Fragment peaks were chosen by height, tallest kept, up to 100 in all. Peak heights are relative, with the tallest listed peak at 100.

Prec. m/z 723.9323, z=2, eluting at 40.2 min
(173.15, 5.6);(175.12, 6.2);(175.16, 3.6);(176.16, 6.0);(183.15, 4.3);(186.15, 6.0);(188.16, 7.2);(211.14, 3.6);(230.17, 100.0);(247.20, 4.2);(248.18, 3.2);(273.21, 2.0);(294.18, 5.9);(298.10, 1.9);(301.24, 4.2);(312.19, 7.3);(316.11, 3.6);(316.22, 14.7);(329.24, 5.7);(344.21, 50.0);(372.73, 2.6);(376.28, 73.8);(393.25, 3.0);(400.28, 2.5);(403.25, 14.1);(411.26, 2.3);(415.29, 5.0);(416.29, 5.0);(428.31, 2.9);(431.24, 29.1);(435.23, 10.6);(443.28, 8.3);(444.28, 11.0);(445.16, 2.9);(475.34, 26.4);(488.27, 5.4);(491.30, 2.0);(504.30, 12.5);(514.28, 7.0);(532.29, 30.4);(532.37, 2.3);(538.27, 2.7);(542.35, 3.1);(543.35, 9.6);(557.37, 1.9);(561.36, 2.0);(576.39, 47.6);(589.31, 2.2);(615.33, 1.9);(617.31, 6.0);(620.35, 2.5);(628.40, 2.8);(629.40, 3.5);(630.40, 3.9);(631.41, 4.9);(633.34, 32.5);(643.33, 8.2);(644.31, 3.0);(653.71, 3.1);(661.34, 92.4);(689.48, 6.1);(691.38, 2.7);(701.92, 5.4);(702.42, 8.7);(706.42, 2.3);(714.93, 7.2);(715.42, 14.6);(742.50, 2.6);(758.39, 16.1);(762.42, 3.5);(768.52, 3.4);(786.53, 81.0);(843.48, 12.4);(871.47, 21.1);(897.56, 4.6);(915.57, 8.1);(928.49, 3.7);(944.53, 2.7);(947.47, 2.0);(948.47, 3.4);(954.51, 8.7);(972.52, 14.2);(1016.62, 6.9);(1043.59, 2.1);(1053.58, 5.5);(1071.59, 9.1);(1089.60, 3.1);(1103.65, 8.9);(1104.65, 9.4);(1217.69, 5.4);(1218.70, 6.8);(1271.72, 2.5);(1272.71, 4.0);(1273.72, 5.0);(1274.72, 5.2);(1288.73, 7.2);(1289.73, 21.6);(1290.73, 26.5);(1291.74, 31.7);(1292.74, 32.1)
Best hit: [TMT6plex]-NSTEPITVK[TMT6plex] (0.99)
Mods: a TMT 6/10/11-plex tag on the N-terminus and a TMT 6/10/11-plex tag on K9
Molecular formula: C58[13C]8H113N13[15N]2O20
Calculated mass: 1445.8495 Da
Precursor mass error: +0.4 ppm
Share of listed intensity explained: 69%
Bonds covered: 8 of 8
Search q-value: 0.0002
Peak identities:
183.15  int(PI-CO)
211.14  int(PI)
230.17  cleaved tag
294.18  int(PIT-H2O)
312.19  int(PIT)
316.22  a1
344.21  b1
376.28  y1
403.25  a2
411.26  int(PITV)
431.24  b2
475.34  y2
504.30  a3
514.28  b3-H2O
532.29  b3
576.39  y3
633.34  a4
643.33  b4-H2O
644.31  b4-NH3
661.34  b4
689.48  y4
714.93  precursor-H2O++
715.42  precursor-NH3++
758.39  b5
768.52  y5-H2O
786.53  y5
843.48  a6
871.47  b6
897.56  y6-H2O
915.57  y6
944.53  a7
954.51  b7-H2O
972.52  b7
1016.62  y7
1043.59  a8
1053.58  b8-H2O
1071.59  b8
1103.65  y8
1104.65  y8 isotope

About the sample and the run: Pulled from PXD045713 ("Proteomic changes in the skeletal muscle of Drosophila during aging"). Species of origin: Drosophila melanogaster. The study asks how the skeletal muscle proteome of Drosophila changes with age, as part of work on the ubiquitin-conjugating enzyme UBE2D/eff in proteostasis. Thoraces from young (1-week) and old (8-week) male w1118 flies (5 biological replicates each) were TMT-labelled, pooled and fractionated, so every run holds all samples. Protease for the digest: trypsin. Which instrument and fragmentation? Orbitrap Fusion and HCD.